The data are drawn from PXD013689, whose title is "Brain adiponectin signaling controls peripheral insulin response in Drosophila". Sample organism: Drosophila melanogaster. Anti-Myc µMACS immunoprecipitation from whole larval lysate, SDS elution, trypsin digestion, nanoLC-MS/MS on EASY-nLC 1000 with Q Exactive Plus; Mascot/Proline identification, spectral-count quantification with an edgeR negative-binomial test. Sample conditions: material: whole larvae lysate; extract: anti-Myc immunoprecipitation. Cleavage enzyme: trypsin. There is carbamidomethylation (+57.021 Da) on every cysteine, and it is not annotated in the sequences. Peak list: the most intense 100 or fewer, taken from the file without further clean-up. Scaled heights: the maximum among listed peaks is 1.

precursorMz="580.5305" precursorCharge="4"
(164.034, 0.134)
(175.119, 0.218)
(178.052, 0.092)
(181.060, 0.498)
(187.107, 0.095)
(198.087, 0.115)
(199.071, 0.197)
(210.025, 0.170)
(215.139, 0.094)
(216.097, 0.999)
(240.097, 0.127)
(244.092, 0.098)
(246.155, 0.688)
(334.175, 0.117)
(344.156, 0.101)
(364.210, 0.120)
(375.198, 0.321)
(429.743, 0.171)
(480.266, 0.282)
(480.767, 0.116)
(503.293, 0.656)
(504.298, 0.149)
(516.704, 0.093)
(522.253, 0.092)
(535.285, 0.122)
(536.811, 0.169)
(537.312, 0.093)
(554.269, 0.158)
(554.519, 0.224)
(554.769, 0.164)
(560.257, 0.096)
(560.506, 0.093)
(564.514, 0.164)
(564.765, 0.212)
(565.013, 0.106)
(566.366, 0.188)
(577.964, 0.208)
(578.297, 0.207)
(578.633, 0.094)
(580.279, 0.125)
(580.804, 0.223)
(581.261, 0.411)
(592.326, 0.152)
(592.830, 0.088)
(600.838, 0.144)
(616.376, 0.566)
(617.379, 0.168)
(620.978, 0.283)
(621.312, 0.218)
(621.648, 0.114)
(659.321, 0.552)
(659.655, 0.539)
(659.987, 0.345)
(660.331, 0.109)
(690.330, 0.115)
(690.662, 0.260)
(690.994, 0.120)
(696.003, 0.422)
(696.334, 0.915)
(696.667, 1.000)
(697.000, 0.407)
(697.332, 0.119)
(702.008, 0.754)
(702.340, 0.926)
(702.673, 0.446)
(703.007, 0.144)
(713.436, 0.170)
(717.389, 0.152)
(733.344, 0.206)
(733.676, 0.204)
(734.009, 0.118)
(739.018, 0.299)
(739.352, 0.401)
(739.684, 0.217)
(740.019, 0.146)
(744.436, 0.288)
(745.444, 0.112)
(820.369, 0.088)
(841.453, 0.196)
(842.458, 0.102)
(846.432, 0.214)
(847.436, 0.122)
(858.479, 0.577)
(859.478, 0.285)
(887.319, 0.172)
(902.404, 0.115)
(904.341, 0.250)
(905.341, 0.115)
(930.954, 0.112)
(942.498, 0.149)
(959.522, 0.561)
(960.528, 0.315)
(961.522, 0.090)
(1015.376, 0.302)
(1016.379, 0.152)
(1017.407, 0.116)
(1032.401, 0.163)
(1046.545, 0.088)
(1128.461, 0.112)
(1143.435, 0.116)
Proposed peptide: SQQDEERMDQLTNQLKEAR, 0.99
Modifications: none; Calculated monoisotopic mass: 2318.0921 Da; Intensity explained: 53%; Bonds covered: 14 of 18; Source protein: Tropomyosin-2 (Tm2, P09491); Residues: 134-152; Species: Drosophila melanogaster
Ion assignments: 216.097 = b2, 702.340 = y17+++ 13C, 702.008 = y17+++, 246.155 = y2, 503.293 = y4, 858.479 = y7, 616.376 = y5, 959.522 = y8, 659.321 = y16+++, 659.655 = y16+++ 13C, 702.673 = y17+++ 13C2, 659.987 = y16+++ 13C2, 375.198 = y3, 960.528 = y8 13C, 744.436 = y6, 859.478 = y7 13C, 620.978 = y15+++, 480.266 = y8++, 621.312 = y15+++ 13C, 175.119 = y1, 577.964 = y14+++, 578.297 = y14+++ 13C, 199.071 = b2-NH3, 841.453 = y7-NH3, 429.743 = y7++, 536.811 = y9++, 617.379 = y5 13C, 592.326 = y10-NH3++, 504.298 = y4 13C, 942.498 = y8-NH3, 600.838 = y10++, 703.007 = y17+++ 13C3, 364.210 = y6-NH3++, 480.767 = y8++ 13C, 198.087 = b2-H2O, 621.648 = y15+++ 13C2, 745.444 = y6 13C, 842.458 = y7-NH3 13C, 344.156 = b3, 244.092 = QD internal, 215.139 = LT internal, 578.633 = y14+++ 13C2, 537.312 = y9++ 13C, 592.830 = y10-NH3++ 13C